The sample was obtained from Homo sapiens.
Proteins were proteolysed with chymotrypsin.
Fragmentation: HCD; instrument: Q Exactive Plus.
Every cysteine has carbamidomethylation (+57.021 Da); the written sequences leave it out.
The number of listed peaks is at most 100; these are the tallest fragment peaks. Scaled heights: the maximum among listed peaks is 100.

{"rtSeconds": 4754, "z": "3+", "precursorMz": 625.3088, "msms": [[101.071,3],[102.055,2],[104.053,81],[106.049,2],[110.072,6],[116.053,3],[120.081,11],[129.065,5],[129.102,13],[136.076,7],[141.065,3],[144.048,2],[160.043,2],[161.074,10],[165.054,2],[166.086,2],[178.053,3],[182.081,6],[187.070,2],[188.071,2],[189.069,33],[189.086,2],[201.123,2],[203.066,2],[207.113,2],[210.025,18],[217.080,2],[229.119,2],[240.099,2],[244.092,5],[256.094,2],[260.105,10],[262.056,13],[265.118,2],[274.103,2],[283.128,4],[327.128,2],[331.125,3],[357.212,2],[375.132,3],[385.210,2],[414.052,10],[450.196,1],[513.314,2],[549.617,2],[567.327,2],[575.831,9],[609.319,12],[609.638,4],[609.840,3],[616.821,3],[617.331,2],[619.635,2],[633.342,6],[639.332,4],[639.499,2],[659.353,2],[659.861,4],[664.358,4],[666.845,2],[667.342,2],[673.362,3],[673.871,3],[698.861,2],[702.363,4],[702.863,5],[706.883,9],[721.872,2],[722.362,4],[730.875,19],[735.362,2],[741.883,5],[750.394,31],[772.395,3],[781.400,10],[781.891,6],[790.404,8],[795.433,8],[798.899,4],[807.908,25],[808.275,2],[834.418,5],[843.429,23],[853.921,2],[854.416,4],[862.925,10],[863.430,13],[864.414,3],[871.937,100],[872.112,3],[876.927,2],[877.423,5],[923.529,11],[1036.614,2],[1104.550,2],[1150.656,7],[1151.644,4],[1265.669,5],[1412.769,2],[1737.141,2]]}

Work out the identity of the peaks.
[(182.08, "y1 +Y"), (283.13, "y2 +T"), (639.33, "y5 +KLD"), (795.43, "y6 +R"), (923.53, "y7 +K"), (1036.61, "y8 +I"), (1150.66, "y9 +N"), (575.83, "y9(2+)"), (633.34, "y10(2+) +D"), (706.88, "y11(2+) +F"), (750.39, "y12(2+) +S"), (807.91, "y13(2+) +D"), (843.43, "y14(2+) +A"), (871.94, "y15(2+) +G"), (189.07, "b2 +MG"), (260.11, "b3 +A"), (375.13, "b4 +D"), (265.12, "y2-H2O"), (741.88, "y12-NH3(2+)"), (798.90, "y13-H2O(2+)"), (834.42, "y14-H2O(2+)"), (862.93, "y15-H2O(2+)"), (863.43, "y15-NH3(2+)"), (161.07, "a2"), (619.64, "parent-NH3(3+)"), (101.07, "int GA-CO"), (129.07, "int GA"), (187.07, "int AD"), (189.09, "int DT-CO"), (201.12, "int LD-CO"), (203.07, "int DS"), (217.08, "int DT"), (229.12, "int LD"), (244.09, "int GAD"), (256.09, "int ADS-H2O"), (274.10, "int ADS"), (331.13, "int GADS"), (357.21, "int KLD"), (513.31, "int RKLD"), (104.05, "imm. M"), (120.08, "imm. F"), (136.08, "imm. Y")]

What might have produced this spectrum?
MGADSFDNIKRKLDTY
Confidence: 99%

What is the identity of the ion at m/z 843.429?
m/z 843.429 represents y14(2+), namely the last 14 residues (ADSFDNIKRKLDTY), charge 2+.

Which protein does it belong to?
Glycogenin-1 (GYG1, P46976), residues 333 to 348.

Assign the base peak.
The peak at m/z 871.937 is y15(2+): the last 15 residues (GADSFDNIKRKLDTY), charge 2+.